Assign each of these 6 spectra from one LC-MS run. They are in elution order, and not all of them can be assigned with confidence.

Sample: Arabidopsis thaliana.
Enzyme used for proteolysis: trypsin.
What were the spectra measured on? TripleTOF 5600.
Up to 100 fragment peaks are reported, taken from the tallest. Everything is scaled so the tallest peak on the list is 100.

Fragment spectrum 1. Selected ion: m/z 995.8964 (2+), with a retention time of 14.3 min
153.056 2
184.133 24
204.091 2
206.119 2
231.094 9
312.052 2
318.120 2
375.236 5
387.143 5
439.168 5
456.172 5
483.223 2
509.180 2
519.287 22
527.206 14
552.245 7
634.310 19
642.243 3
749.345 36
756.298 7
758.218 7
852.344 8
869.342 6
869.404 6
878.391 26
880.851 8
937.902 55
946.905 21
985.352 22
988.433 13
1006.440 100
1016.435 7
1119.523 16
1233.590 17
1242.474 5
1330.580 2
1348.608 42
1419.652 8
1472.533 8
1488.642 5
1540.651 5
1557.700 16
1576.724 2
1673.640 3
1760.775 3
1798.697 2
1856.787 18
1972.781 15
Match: TESS[Phospho]SADNIQEDDGSSLR (about even); or TESSS[Phospho]ADNIQEDDGSSLR (less likely); or TES[Phospho]SSADNIQEDDGSSLR (less likely)
The peaks do not settle the modification site.
Fragment assignments for the first candidate: {"b2": 231.094, "y3": 375.236, "y5": 519.287, "y6": 634.310, "y7": 749.345, "b7": 758.218, "y8": 878.391, "y16^2": 880.851, "p-H3PO4^2": 946.905, "b9": 985.352, "y9-H2O": 988.433, "y9": 1006.440, "y10": 1119.523, "y11": 1233.590, "b11": 1242.474, "y12-H2O": 1330.580, "y12": 1348.608, "y13": 1419.652, "b13": 1472.533, "y14-H2O": 1488.642, "y15": 1673.640, "b17-H2O": 1798.697}

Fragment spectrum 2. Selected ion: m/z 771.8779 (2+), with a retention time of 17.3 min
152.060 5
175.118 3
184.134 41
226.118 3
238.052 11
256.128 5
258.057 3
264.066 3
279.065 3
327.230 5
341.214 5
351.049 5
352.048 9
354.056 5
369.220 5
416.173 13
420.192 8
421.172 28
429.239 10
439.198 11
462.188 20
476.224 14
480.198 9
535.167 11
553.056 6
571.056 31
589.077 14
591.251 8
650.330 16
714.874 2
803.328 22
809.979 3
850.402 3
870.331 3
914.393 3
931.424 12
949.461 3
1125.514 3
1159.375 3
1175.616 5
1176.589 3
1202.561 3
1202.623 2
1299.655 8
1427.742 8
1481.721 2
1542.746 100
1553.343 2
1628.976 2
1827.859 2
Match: DKPSALKPDDWDR (almost certain)
Fragment assignments: {"y1": 175.118, "b2-H2O": 226.118, "y3": 476.224, "y4": 591.251, "y6": 803.328, "y7-NH3": 914.393, "y7": 931.424, "y10": 1202.561, "y12": 1427.742, "p": 1542.746}

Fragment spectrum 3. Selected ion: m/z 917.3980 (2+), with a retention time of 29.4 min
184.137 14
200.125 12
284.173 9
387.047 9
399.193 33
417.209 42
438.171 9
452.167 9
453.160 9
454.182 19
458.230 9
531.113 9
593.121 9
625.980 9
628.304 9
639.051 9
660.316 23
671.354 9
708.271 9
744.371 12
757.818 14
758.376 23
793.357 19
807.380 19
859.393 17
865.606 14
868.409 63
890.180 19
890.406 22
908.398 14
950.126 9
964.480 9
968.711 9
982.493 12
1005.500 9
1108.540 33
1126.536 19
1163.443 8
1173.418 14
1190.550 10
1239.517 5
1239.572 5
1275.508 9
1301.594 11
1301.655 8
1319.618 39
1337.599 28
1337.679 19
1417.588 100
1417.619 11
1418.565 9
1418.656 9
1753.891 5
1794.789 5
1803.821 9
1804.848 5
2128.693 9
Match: LIEEVSHSSGS[Phospho]PNPVSD (highly likely)
Fragment assignments: {"y4-H2O": 399.193, "y6": 628.304, "b13-H3PO4^2": 660.316, "b6": 671.354, "b14^2": 757.818, "b15-H3PO4^2": 758.376, "p-H3PO4^2": 868.409, "p-H2O^2": 908.398, "b9-H2O": 964.480, "b9": 982.493, "b11-H3PO4": 1108.540, "y11": 1163.443, "b13-H3PO4": 1319.618, "b13": 1417.588}

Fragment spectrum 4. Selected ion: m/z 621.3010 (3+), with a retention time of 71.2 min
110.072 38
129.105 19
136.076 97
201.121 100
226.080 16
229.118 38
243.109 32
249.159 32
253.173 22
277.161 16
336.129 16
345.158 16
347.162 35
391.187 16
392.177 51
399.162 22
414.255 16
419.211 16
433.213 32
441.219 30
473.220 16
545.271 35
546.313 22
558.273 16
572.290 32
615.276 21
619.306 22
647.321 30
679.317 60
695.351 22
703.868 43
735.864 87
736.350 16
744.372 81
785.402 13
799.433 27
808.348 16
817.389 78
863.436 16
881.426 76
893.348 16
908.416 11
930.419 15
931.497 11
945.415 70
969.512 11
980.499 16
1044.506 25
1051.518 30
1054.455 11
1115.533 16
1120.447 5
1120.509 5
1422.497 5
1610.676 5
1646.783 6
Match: DLYINQAVHM[Oxidation]DISGNR (almost certain)
Fragment assignments: {"imm H": 110.072, "imm Y": 136.076, "a2": 201.121, "b2": 229.118, "internal NQ": 243.109, "b3": 392.177, "y4": 433.213, "y8^2": 473.220, "y10^2": 558.273, "b5": 619.306, "y12-CH4SO^2": 647.321, "y12^2": 679.317, "y13^2": 735.864, "y7": 808.348, "y14^2": 817.389, "y8": 945.415, "y9": 1044.506, "y10-CH4SO": 1051.518, "y10": 1115.533}

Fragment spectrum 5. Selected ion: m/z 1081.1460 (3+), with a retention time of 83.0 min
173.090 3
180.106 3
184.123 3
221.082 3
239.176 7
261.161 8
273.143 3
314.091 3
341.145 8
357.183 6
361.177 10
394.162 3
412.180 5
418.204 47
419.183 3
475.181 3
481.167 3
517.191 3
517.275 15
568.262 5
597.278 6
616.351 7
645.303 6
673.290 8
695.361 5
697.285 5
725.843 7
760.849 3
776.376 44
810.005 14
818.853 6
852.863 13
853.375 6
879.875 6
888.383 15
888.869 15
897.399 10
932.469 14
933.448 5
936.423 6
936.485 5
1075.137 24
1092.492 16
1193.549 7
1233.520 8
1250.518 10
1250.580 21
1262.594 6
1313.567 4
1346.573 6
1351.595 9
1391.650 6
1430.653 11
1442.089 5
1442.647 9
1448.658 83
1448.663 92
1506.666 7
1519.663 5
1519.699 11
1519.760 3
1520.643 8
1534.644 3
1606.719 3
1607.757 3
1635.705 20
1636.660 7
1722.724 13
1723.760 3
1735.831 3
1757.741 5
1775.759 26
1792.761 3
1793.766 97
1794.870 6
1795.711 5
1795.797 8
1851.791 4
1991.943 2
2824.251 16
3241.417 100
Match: DATAAGVNVHYYEDESAPTGTC[Carbamidomethyl]GVC[Carbamidomethyl]VVGGER (almost certain)
Fragment assignments: {"b4-H2O": 341.145, "y3": 361.177, "b5-H2O": 412.180, "y4": 418.204, "y5": 517.275, "b7-H2O": 568.262, "y11^2": 597.278, "y6": 616.351, "y7": 776.376, "b16-H2O^2": 852.863, "b17-H2O^2": 888.383, "b17-NH3^2": 888.869, "b17^2": 897.399, "y9": 932.469, "p-H2O^3": 1075.137, "y10": 1092.492, "y11": 1193.549, "b24^2": 1233.520, "y12": 1250.580, "b12": 1262.594, "b25^2": 1313.567, "y13": 1351.595, "b13": 1391.650, "y14-H2O": 1430.653, "y14": 1448.663, "b14": 1506.666, "y29-NH3^2": 1519.663, "y15": 1519.699, "y16": 1606.719, "b15": 1635.705, "b16": 1722.724, "b17-H2O": 1775.759, "b17": 1793.766, "b27": 2824.251, "p": 3241.417}

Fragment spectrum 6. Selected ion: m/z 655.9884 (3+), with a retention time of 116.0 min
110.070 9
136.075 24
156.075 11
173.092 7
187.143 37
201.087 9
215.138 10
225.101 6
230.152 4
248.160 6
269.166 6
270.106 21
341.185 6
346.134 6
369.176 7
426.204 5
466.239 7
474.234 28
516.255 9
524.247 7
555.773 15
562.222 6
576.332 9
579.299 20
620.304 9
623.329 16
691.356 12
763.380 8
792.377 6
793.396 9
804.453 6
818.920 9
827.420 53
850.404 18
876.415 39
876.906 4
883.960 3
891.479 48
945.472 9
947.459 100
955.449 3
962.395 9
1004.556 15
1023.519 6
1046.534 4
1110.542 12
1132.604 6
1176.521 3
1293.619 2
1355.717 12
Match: TISDIS[Phospho]HQISIDNTLTK (more likely than not); or TIS[Phospho]DISHQISIDNTLTK (less likely)
The peaks do not settle the modification site.
Fragment assignments for the first candidate: {"imm H": 110.070, "a2": 187.143, "b2": 215.138, "y2-H2O": 230.152, "y2": 248.160, "internal HQIS": 466.239, "y5": 576.332, "p-H3PO4^3": 623.329, "y6": 691.356, "y7": 804.453, "y15-H3PO4^2": 827.420, "y15^2": 876.415, "y16-H3PO4^2": 883.960, "y8": 891.479, "b8": 962.395, "y9": 1004.556, "y10": 1132.604}